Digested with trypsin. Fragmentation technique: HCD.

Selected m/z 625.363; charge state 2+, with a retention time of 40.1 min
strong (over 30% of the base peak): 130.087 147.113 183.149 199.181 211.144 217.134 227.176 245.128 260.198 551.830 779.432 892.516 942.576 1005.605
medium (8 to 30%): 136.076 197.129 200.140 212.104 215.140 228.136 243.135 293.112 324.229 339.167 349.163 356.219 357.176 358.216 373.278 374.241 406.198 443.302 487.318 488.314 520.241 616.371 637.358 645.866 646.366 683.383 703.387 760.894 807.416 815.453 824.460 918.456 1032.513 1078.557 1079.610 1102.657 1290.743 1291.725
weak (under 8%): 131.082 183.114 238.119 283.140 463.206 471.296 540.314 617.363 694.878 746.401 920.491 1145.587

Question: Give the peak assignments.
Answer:
- y1-NH3, 130.087
- Y immonium, 136.076
- y1, 147.113
- PL-CO internal, 183.149
- LL-CO internal, 199.181
- IN-CO internal, 200.140
- PL internal, 211.144
- EI-CO internal, 215.140
- a2, 217.134
- LL internal, 227.176
- IN internal, 228.136
- EI internal, 243.135
- b2, 245.128
- y2, 260.198
- YE internal, 293.112
- PLL internal, 324.229
- EIN-H2O internal, 339.167
- EIN internal, 357.176
- b3, 358.216
- y3, 374.241
- LYE internal, 406.198
- a4, 443.302
- b4, 471.296
- y4, 487.318
- YEIN internal, 520.241
- y9^2, 551.830
- y5, 616.371
- y6, 779.432
- y7, 892.516
- y8, 1005.605
- y9, 1102.657

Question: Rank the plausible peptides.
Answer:
- FPLLYEINLK (0.99)